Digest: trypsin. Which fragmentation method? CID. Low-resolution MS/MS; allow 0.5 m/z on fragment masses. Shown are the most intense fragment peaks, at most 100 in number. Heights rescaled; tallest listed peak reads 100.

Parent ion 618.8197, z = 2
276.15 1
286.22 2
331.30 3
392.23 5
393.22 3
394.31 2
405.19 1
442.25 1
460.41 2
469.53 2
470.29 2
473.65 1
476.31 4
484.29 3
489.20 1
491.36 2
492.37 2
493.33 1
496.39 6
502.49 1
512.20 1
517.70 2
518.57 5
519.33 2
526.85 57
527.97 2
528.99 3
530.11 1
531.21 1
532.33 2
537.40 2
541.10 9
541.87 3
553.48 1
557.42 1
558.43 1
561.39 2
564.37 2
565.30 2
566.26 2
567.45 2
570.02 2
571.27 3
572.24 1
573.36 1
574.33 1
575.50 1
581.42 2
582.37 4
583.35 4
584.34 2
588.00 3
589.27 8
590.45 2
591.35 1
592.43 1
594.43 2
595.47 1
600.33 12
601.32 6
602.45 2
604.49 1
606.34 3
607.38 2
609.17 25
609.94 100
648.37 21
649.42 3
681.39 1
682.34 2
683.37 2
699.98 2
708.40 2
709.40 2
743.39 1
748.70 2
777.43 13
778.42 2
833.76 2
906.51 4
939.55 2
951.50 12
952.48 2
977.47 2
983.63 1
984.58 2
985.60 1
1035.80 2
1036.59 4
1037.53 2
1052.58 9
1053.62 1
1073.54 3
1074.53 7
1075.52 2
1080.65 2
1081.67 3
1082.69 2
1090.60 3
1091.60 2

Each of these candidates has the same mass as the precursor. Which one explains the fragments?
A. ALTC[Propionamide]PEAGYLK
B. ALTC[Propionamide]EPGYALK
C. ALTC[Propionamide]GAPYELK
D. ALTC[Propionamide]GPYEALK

Choice B (ALTC[Propionamide]EPGYALK). Matched b and y ions stand at 12 for A, 16 for B, 13 for C and 13 for D.

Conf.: probable
Explained peaks: 331.30 y3, 648.37 y6, 777.43 y7, 951.50 y8, 1052.58 y9, 526.85 y9^2, 583.35 y10^2, 286.22 b3, 589.27 b5, 906.51 b8, 977.47 b9, 1090.60 b10, 571.27 b5-18, 609.94 precursor-18^2, 572.24 b5-18 13C, 590.45 b5 13C, 649.42 y6 13C, 778.42 y7 13C, 952.48 y8 13C, 1053.62 y9 13C, 1091.60 b10 13C